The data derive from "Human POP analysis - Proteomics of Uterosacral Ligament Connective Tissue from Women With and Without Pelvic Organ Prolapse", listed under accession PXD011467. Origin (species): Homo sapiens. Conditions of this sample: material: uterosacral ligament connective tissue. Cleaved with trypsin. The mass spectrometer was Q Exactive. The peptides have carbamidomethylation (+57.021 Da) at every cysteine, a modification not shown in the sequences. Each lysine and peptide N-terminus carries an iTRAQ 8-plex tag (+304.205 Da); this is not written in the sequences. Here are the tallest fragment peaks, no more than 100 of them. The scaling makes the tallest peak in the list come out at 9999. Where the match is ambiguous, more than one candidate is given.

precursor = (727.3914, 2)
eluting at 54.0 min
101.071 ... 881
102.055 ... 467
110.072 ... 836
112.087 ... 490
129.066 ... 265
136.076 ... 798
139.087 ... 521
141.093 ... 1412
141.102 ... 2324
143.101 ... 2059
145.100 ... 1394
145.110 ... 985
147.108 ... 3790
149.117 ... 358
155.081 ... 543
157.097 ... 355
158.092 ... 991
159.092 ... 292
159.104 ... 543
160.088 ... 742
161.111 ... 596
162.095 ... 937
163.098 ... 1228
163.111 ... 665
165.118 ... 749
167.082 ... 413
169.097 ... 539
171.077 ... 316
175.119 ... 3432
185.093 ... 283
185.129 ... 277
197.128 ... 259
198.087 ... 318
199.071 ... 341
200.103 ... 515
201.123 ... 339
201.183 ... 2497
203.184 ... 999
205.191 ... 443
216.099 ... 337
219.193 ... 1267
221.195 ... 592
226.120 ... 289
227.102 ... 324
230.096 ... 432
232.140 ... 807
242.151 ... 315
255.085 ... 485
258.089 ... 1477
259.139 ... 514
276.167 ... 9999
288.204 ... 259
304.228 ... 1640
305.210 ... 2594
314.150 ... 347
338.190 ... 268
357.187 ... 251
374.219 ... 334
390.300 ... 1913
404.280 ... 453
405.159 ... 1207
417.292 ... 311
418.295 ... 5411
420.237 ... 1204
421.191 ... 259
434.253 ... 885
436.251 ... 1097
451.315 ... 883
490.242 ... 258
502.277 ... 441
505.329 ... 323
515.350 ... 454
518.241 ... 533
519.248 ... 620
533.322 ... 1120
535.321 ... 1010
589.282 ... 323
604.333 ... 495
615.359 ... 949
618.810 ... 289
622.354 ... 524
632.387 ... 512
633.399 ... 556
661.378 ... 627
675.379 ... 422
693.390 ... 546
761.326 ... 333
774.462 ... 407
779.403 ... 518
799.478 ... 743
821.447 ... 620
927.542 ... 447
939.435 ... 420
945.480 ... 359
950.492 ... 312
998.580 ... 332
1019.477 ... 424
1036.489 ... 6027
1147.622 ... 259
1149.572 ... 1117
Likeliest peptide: IPCFLAGDTR
Probability: 0.98
PTMs: only the fixed ones; Mass error: -1.3 ppm; Explained intensity: 39%; Backbone bonds with an ion: 6 of 9; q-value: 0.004
Assignments:
112.09,immonium R-NH3
158.09,y1-NH3
175.12,y1
242.15,int LAG
259.14,y2-NH3
276.17,y2
305.21,whole tag
390.30,a1
405.16,int PCF
418.30,b1
421.19,int CFL
515.35,b2
518.24,int PCFL
519.25,y5
589.28,int PCFLA
675.38,b3
779.40,y7
939.44,y8
1036.49,y9